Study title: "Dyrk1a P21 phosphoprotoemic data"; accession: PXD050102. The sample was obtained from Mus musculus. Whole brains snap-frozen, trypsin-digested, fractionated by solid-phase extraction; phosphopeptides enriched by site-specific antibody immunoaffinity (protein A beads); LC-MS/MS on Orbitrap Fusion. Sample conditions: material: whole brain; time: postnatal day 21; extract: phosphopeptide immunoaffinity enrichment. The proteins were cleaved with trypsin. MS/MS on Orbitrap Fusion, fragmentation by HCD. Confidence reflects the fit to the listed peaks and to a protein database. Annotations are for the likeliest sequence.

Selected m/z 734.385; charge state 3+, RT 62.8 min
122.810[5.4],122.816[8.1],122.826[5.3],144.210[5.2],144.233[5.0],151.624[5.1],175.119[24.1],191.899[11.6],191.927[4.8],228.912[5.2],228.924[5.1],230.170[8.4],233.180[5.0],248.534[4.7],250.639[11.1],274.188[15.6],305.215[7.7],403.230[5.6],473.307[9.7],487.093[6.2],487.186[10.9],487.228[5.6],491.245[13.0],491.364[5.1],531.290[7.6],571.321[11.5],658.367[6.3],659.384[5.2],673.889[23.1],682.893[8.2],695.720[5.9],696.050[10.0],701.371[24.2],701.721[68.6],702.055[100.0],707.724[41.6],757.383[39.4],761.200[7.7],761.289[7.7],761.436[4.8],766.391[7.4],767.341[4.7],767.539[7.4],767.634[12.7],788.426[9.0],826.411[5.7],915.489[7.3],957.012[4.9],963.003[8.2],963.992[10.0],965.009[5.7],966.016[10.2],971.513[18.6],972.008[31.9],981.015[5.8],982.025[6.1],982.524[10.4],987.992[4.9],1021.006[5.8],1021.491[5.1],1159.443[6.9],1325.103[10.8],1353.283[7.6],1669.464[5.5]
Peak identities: {"y1 +R": 175.119, "y2 +V": 274.188, "y3 +E": 403.230, "y4 +Q": 531.290, "y6 +PE": 757.383, "b2 +[TMTpro]-PA": 473.307, "b3 +W": 659.384, "b4 +E": 788.426, "y7-H3PO4": 826.411, "y9-H3PO4++": 658.367, "b7-H3PO4++": 673.889, "b11-H3PO4++": 915.489, "parent-H3PO4+++": 701.721, "tag ion": 305.215, "parent-H3PO4+++ isotope": 702.055}
Peptide call: [TMTpro]-PAWEGK[TMTpro]S[Phospho]PEQEVR
Confidence in the match: 99%
Modified residues: a TMTpro tag on the N-terminus, a TMTpro tag on K6 and phosphorylation on S7
Formula: C82[13C]14H152N21[15N]4O31P
Calculated mass: 2200.1175 Da
Intensity explained: 43%
Bond coverage: 8 of 12
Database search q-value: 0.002
Taxon: Mus musculus
Measured neutral mass: 2200.133 Da